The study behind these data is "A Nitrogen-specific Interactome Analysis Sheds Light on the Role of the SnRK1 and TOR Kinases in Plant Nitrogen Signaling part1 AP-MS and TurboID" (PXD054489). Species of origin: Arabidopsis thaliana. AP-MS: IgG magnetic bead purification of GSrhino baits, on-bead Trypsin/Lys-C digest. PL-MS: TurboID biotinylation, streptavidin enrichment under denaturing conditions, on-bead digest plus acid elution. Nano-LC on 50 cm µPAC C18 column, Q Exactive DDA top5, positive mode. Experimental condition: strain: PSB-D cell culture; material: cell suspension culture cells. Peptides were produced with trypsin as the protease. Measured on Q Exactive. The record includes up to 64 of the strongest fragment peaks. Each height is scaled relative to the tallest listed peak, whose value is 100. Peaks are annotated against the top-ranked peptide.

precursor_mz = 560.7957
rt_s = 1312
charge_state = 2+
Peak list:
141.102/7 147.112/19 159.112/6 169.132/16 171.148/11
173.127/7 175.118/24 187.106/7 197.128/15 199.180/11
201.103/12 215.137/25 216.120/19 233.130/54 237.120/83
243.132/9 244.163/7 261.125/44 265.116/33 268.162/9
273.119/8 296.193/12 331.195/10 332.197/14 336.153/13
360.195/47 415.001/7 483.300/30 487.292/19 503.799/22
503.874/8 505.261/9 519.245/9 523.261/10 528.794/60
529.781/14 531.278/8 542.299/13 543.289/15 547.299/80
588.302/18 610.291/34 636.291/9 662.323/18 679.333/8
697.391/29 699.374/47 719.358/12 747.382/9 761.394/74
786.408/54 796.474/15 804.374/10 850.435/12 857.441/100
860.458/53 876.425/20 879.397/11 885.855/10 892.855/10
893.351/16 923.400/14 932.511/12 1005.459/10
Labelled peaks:
y4: 547.299
y6: 761.394
parent-CH4SO²⁺: 528.794
a2: 233.130
y7: 860.458
b3: 360.195
b2: 261.125
y4-CH4SO: 483.300
y6-CH4SO: 697.391
y1: 175.118
y5: 662.323
b2-CH4SO: 197.128
a3: 332.197
b3-CH4SO: 296.193
What it could be:
* M[Oxidation]LVVDPM[Oxidation]KR (prob. 99%)
Mass error: -1.1 ppm; Share of listed intensity explained: 39%; Bond coverage: 5 of 8; Stretches of unproven order: M1-L2, P6-K8